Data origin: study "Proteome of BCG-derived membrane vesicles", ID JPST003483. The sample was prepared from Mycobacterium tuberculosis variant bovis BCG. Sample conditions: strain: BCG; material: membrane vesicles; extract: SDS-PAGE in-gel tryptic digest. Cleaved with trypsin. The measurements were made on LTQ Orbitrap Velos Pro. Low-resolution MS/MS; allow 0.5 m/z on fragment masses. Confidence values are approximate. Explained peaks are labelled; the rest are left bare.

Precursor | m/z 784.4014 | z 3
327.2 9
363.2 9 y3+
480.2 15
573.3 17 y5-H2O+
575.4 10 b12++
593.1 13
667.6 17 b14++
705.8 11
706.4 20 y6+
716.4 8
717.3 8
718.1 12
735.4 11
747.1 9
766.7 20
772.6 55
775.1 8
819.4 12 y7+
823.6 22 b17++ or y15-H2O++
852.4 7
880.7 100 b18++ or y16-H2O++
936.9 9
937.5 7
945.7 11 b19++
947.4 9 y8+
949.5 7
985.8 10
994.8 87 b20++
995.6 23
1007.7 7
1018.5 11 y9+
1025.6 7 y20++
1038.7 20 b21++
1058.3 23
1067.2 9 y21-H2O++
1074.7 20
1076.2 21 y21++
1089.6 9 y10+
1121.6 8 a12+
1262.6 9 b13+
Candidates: {"TVTGGSANYVQAIAAQLDEVSTR": "good, 90%"}
Cleavages seen: 11 of 22 | Observed mass: 2350.182 Da | Residues the ladder does not order: T1-V2, G4-A12, D18-E19, T22-R23